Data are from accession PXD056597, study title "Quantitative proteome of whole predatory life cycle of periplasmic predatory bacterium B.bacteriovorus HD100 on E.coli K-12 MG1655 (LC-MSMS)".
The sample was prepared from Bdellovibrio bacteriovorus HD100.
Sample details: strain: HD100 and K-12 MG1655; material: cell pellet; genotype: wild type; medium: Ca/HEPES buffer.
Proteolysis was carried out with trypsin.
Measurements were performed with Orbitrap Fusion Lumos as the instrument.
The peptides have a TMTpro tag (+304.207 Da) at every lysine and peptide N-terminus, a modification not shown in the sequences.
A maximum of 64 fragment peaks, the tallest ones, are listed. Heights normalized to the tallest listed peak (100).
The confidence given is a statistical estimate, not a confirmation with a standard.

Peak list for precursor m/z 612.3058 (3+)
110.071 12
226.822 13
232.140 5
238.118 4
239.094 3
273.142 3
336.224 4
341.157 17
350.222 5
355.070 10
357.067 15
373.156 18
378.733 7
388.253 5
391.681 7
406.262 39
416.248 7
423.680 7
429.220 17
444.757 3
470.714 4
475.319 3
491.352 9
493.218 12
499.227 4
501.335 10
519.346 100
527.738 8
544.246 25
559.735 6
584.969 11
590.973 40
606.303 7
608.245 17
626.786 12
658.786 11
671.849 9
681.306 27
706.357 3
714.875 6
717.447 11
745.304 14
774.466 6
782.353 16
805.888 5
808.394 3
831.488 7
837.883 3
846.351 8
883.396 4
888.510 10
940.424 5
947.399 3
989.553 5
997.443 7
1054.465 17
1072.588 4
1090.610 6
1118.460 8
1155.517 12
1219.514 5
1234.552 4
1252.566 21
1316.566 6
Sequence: TLPTGGGTTHDNM[+15.9949]GR
Probability: 99%
Modifications: oxidation on M13 | Molecular formula: C68[13C]7H124N22[15N]2O27S | Theoretical neutral mass: 1833.8964 Da | Error: -0.5 ppm | Backbone bonds with an ion: 12 of 14 | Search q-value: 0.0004 | Protein match: YdiY protein (ydiY, Q6MRC5) | Species: Bdellovibrio bacteriovorus | Stretches of unproven order: N12-M13, G14-R15
Matched peaks: b_2+ at 519.346, parent-CH4SO+++ at 590.973, b_1+ at 406.262, y_6-CH4SO+ at 681.306, y_5-CH4SO+ at 544.246, y_13-CH4SO+ at 1252.566, y_6++ at 373.156, y_4-CH4SO+ at 429.220, y_5+ at 608.245, y_11-CH4SO+ at 1054.465, y_6-CH4SO++ at 341.157, y_7-CH4SO+ at 782.353, y_6+ at 745.304, y_13-CH4SO++ at 626.786, y_4+ at 493.218, Imm-H at 110.071, y_12-CH4SO+ at 1155.517, y_13++ at 658.786, b_4+ at 717.447, b_2-H2O+ at 501.335, b_7+ at 888.510, a_2+ at 491.352, b_11++ at 671.849, y_11+ at 1118.460, y_7+ at 846.351, y_11-CH4SO++ at 527.738, y_7-CH4SO++ at 391.681, y_7++ at 423.680, parent-H2O+++ at 606.303, y_10-CH4SO+ at 997.443, b_6+ at 831.488, y_13+ at 1316.566, b_9+ at 1090.610, y_11++ at 559.735, b_5+ at 774.466, y_9-CH4SO+ at 940.424, y_12+ at 1219.514, y_2+ at 232.140, b_8+ at 989.553, y_8-CH4SO+ at 883.396, b_9-H2O+ at 1072.588, y_8+ at 947.399